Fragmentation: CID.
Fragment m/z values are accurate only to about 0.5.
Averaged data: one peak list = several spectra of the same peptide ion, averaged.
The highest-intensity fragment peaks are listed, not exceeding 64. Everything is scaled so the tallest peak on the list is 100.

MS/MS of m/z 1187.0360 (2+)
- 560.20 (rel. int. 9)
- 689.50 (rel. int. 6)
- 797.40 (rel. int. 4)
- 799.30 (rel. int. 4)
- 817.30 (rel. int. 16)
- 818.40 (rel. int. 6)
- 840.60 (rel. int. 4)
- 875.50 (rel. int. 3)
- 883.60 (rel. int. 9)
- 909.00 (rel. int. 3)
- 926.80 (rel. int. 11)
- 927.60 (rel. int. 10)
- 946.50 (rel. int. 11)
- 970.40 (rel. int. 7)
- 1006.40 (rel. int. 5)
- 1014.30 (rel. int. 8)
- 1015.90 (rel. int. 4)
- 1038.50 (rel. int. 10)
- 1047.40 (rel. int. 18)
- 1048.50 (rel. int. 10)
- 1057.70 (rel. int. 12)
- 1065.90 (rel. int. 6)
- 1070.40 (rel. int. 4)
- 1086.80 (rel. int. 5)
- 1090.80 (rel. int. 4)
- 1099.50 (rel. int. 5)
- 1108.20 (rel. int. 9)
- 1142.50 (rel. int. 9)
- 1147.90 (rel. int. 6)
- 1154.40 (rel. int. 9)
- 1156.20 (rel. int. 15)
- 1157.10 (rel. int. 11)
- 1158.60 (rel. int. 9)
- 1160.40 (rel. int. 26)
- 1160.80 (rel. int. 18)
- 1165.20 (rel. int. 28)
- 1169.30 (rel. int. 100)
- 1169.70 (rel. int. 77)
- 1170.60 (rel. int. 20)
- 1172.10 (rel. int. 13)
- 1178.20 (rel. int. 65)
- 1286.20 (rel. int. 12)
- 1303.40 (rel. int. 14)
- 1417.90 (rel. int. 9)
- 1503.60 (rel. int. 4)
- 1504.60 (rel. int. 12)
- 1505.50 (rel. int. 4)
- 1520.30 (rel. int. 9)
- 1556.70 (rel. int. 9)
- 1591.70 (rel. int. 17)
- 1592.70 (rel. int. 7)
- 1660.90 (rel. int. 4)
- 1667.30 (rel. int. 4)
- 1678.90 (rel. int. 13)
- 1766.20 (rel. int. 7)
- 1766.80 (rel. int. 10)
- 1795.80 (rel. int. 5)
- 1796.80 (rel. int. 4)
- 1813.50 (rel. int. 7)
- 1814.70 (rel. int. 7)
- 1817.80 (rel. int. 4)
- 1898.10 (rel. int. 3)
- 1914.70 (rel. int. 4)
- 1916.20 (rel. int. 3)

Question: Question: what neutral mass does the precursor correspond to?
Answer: M = (m/z − 1.00728) × 2 = 2372.057 Da.

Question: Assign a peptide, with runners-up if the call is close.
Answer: ASTSSSSSSSSNQQTEKETNTPK, confident, 99%

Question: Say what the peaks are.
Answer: parent-H2O²⁺ 1178.20, y9 1047.40, y14 1591.70, y7 817.30, y11 1303.40, y15 1678.90, y20²⁺ 1057.70, y13 1504.60, y17²⁺ 926.80, y8 946.50, y9+i 1048.50, y10-NH3 1158.60, b16 1556.70, y5 560.20, y21²⁺ 1108.20, y16²⁺ 883.60, y22-H2O²⁺ 1142.50, b18 1813.50, y18²⁺ 970.40, b18+i 1814.70, y14+i 1592.70, y7+i 818.40, b18-H2O 1795.80, y13+i 1505.50, b12 1070.40, y7-H2O 799.30, b18-H2O+i 1796.80, b19 1914.70

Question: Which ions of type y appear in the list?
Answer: y5, y7, y8, y9, y11, y13, y14, y15, y16, y17, y18, y20 and y21.